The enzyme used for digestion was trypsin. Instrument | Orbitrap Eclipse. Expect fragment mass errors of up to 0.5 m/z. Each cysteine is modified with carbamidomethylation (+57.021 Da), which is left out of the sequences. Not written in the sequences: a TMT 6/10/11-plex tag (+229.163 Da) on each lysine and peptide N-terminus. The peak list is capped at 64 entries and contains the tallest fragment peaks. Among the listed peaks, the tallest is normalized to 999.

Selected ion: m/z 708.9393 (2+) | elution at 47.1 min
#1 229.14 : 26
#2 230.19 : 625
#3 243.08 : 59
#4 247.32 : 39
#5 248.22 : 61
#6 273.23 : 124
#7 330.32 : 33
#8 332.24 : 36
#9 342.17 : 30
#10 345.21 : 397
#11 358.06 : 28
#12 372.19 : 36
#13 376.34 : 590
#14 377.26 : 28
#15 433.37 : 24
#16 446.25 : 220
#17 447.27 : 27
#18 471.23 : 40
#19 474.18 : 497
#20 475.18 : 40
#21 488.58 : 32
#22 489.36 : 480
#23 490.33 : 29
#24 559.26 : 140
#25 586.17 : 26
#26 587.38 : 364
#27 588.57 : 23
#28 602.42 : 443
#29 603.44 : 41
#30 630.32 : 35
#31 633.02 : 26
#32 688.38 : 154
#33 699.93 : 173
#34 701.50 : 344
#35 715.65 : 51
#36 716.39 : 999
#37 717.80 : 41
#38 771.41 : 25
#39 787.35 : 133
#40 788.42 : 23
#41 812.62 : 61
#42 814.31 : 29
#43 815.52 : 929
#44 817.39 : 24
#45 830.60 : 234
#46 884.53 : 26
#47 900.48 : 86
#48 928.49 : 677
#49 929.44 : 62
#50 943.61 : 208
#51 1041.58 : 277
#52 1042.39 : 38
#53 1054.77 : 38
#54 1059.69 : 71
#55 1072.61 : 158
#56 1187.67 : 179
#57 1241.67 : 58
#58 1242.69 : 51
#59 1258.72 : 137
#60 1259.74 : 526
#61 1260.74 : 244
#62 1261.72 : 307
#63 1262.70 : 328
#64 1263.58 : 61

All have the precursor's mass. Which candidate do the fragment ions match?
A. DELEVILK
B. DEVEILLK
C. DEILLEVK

Pick A, DELEVILK. Count of matched b and y ions: 14 for A, 12 for B and 11 for C.

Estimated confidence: confident
Annotation:
b_1: 345.21
y_1: 376.34
y_1 iso1: 377.26
a_2: 446.25
b_2: 474.18
b_2 iso1: 475.18
y_2: 489.36
y_2 iso1: 490.33
a_3: 559.26
b_3: 587.38
b_3 iso1: 588.57
y_3: 602.42
y_3 iso1: 603.44
a_4: 688.38
precursor-H2O 2+: 699.93
y_4: 701.50
b_4: 716.39
a_5: 787.35
y_5-H2O: 812.62
b_5: 815.52
y_5: 830.60
a_6: 900.48
b_6: 928.49
b_6 iso1: 929.44
y_6: 943.61
b_7: 1041.58
b_7 iso1: 1042.39
y_7-H2O: 1054.77
y_7: 1072.61